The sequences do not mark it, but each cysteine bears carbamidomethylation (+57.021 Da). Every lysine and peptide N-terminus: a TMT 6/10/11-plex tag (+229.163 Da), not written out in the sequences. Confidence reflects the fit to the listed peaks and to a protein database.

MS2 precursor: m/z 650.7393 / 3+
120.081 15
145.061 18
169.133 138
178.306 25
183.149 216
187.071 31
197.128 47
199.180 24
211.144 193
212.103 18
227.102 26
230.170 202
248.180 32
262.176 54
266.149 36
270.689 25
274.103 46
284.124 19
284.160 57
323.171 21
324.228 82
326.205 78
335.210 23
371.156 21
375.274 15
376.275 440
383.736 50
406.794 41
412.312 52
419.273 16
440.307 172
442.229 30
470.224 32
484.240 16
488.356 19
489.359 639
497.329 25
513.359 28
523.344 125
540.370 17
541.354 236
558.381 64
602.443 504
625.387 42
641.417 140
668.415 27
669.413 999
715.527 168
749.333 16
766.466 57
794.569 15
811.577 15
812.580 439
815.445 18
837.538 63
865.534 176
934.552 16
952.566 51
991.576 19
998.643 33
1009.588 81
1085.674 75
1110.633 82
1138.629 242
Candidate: PLTQPVSGEPLLLK, almost certain, 99%
Formula: C85[13C]8H158N18[15N]2O24
Cleavages seen: 12 of 13
Species: Mus musculus
Measured neutral mass: 1949.196 Da
Order not fixed by the main ion series: P1-L2
Interpreted peaks: 145.061 int(SG), 169.133 int(PV-CO), 183.149 int(PL-CO), 187.071 int(GE), 197.128 int(PV), 211.144 int(PL), 227.102 int(EP), 230.170 intact tag, 266.149 int(PVS-H2O), 274.103 int(SGE), 284.124 int(GEP), 284.160 int(PVS), 324.228 int(PLL), 371.156 int(SGEP), 376.275 y1+, 406.794 y5++, 412.312 a2+, 440.307 b2+, 470.224 int(PVSGE), 489.359 y2+, 513.359 a3+, 523.344 b3-H2O+, 541.354 b3+, 602.443 y3+, 641.417 a4+, 669.413 b4+, 715.527 y4+, 766.466 b5+, 812.580 y5+, 837.538 a6+, 865.534 b6+, 934.552 b7-H2O+, 952.566 b7+, 991.576 b8-H2O+, 998.643 y7+, 1009.588 b8+, 1085.674 y8+, 1110.633 a9+, 1138.629 b9+

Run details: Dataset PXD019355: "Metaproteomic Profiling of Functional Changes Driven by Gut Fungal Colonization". The specimen is from Mus musculus. Recorded for this sample: material: jejunal tissue. The proteins underwent trypsin digestion. Instrument and fragmentation method: Orbitrap Fusion Lumos, HCD.